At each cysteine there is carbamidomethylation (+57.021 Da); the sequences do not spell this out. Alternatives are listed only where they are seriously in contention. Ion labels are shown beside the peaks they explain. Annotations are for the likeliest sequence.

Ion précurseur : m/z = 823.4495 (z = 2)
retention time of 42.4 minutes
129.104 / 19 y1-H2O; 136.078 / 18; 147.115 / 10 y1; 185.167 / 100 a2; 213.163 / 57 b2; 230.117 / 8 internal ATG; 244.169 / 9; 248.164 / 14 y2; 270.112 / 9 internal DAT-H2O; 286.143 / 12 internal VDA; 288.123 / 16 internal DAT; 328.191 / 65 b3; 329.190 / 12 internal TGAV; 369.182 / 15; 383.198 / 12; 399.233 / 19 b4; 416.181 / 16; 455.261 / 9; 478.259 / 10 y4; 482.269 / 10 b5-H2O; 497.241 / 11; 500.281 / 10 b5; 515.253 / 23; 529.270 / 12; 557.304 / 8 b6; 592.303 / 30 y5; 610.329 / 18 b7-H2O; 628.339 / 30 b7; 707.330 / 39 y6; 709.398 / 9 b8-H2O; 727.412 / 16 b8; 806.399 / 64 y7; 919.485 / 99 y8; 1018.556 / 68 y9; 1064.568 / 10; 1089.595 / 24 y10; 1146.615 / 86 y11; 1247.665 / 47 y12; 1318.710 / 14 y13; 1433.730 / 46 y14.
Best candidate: IVDATGAVIVDNTETK (prob. 99%)
Modifications: none | Formula: C70H120N18O27 | Theoretical neutral mass: 1644.8570 Da | Share of listed intensity explained: 88% | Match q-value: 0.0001 | Source protein: PBP1A family penicillin-binding protein (RAK27_15570, A0AAW9JZI9) | Location: 525-540 | Observed mass: 1644.884 Da

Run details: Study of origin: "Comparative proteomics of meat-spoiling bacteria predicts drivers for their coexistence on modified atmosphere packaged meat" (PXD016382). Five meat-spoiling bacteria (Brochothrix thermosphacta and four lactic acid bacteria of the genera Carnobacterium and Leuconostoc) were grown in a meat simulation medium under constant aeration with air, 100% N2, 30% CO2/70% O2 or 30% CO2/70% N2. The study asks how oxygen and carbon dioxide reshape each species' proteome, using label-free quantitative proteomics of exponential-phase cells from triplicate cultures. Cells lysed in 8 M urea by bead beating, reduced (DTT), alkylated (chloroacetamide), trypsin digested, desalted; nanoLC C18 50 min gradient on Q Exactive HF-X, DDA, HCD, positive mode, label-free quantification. Conditions of this sample: material: bacterial cells; medium: meat simulation medium; time: exponential growth phase. Peptides were generated by digestion with trypsin. Setup: Q Exactive HF-X, HCD.